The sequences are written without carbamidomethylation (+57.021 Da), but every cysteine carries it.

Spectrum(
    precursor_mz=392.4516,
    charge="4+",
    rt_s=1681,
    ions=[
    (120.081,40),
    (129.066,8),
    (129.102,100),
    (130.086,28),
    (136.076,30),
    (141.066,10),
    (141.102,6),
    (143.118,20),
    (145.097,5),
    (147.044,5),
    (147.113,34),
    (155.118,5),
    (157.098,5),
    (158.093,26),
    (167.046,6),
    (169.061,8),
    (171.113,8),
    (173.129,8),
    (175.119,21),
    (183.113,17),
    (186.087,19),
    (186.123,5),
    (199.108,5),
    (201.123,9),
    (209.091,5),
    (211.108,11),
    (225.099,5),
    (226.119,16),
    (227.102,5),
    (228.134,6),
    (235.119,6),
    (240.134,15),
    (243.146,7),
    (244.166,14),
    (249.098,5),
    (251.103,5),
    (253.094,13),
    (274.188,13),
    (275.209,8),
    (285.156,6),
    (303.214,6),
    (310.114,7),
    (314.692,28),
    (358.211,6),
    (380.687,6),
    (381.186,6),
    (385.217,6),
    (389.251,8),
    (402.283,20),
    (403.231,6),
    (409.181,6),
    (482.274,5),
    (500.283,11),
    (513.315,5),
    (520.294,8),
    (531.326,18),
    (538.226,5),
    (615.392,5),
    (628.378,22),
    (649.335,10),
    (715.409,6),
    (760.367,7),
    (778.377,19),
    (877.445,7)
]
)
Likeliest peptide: NSLDHGVESPEVRK [high]
Modified residues: none
Elemental formula: C65H107N21O24
Theoretical neutral mass: 1565.7798 Da
Precursor mass error: -1.6 ppm
Backbone bonds with an ion: 6 of 13
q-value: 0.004
From protein: Chemotaxis protein CheA (cheA, F7IW68)
Protein positions: 520-533
Species: Treponema denticola
Observed mass: 1565.777 Da
What each peak is: 129.10 y1-H2O, 130.09 y1-NH3, 147.11 y1, 303.21 y2, 310.11 int. DHG, 314.69 y5^2+, 358.21 y6^2+, 385.22 int. EVR, 402.28 y3, 409.18 int. DHGV, 482.27 int. PEVR, 513.32 y4-H2O, 531.33 y4, 628.38 y5, 715.41 y6
Likely co-fragmented peptide: INAVEEMNKK (3+, m/z 392.54): 228.13 b2, 275.21 y2, 389.25 y3, 520.29 y4, 649.34 y5, 778.38 y6, 877.45 y7

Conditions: Source species: Treponema denticola ATCC 35405. The sample: strain: ATCC 35405. The peptides result from digestion with trypsin. What were the spectra measured on? Q Exactive.